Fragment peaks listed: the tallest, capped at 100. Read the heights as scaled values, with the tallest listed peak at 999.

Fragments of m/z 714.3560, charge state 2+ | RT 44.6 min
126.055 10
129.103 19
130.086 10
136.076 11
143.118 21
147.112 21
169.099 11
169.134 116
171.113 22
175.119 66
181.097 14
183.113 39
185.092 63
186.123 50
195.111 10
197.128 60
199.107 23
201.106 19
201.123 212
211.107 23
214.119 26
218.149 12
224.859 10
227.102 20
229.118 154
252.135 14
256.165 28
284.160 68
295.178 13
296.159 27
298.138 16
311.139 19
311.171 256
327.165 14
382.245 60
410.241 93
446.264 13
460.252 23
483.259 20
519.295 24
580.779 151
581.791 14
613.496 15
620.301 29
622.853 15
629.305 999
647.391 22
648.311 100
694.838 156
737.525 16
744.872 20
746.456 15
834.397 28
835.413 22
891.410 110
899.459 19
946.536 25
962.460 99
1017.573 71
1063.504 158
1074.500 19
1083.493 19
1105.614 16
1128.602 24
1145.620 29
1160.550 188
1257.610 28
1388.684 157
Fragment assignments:
y1: 175.119
y4: 460.252
y6: 648.311
y7: 834.397
y8: 891.410
y9: 962.460
y10: 1063.504
y11: 1160.550
y11++: 580.779
y12: 1257.610
y12++: 629.305
b2: 171.113
y12-H2O++: 620.301
b6-H2O: 519.295
a2: 143.118
int(PT-H2O): 181.097
int(PP): 195.111
int(PT): 199.107
int(ID-CO): 201.123
int(ID): 229.118
int(PPT): 296.159
int(PTAG): 327.165
Putative IDs:
  GLPPTAGWGMGIDR (confidence 0.99)
Monoisotopic mass: 1426.7027 Da
Precursor mass error: -3.7 ppm
Matched intensity: 58%
Source protein: Lysine--tRNA ligase (KARS1, Q15046)
Observed mass: 1426.697 Da

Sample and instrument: The sample comes from Homo sapiens. Spectra were acquired by HCD fragmentation.